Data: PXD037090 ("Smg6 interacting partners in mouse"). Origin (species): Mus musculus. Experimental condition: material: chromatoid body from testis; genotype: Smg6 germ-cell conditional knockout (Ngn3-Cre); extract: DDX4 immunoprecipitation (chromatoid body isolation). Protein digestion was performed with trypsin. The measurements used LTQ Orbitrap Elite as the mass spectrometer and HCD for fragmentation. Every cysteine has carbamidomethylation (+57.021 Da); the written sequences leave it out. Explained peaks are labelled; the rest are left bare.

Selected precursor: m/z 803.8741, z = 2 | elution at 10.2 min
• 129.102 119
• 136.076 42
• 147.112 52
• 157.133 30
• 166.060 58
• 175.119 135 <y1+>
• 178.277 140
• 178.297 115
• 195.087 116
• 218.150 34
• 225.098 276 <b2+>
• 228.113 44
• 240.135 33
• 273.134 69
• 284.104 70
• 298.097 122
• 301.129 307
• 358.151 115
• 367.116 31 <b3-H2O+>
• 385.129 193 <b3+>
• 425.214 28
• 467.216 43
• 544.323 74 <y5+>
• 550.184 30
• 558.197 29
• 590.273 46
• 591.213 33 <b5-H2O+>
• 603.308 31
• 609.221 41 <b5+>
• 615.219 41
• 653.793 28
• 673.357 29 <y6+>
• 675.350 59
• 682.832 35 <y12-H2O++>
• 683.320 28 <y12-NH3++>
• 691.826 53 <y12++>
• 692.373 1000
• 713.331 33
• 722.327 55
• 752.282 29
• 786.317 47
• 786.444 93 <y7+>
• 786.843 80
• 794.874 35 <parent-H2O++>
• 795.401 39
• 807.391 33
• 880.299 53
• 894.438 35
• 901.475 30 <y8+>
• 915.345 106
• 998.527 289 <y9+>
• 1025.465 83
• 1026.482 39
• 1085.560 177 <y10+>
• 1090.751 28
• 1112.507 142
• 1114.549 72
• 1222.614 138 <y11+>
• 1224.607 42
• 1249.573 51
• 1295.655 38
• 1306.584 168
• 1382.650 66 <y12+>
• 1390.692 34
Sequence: SHCHSPDIEGLQAR
Match probability: 0.99
Molecular formula: C65H103N23O23S; Intensity explained: 30%; Bond coverage: 9 of 13; From protein: FLYWCH-type zinc finger-containing protein 1 (Flywch1, Q8CI03); Location: 290-303; Organism: Mus musculus; Neutral mass: 1605.734 Da; Residues whose order the peaks leave open: S1-H2, G10-A13
Likely also present: YHGHSMSDPGISYR, charge 2, m/z 803.86; its peaks: b2+ = 301.129 | b3+ = 358.151 | y3+ = 425.214 | y6+ = 692.373 | y8+ = 894.438 | b8+ = 915.345 | y10+ = 1112.507 | y12+ = 1306.584